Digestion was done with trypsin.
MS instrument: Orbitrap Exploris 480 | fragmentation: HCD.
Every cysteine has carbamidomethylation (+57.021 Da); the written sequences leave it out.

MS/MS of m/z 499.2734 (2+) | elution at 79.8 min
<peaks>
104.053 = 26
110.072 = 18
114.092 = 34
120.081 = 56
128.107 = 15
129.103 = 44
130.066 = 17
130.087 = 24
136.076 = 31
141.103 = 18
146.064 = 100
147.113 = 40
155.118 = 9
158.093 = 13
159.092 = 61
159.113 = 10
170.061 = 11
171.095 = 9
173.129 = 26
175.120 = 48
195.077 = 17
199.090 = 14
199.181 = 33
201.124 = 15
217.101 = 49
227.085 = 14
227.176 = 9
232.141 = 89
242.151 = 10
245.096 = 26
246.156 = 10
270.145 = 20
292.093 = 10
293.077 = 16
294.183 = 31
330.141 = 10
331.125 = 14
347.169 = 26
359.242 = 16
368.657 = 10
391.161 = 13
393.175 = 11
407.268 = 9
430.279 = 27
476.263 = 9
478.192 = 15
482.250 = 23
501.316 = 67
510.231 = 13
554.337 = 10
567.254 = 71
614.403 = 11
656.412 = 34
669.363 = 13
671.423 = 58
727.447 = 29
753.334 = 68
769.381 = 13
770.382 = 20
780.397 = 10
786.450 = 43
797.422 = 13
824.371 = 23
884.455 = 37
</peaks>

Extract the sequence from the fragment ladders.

The precursor's neutral mass is 996.532 Da, given m/z 499.2734 and charge 2+.

y series from the C-terminal end, starting value H2O + H+ (19.018):
y1 147.113: +128.095 = K
y2 294.183: +147.070 = F
y3 407.268: +113.085 = L/I
y4 554.337: +147.069 = F
y5 669.363: +115.026 = D
y6 797.422: +128.059 = Q
y7 884.455: +87.033 = S
Whole peptide (MH+) minus the last y ion: 113.08 = L/I

Peptide: LSQDFIFK | calculated mass: 996.528 Da. The mass differences alone cannot distinguish L from I.

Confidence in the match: firm
Peak labels: 120.081 (immonium F), 129.103 (y1-H2O), 130.087 (y1-NH3), 147.113 (y1), 173.129 (a2), 201.124 (b2), 294.183 (y2), 407.268 (y3), 554.337 (y4), 669.363 (y5), 780.397 (y6-NH3), 797.422 (y6), 884.455 (y7)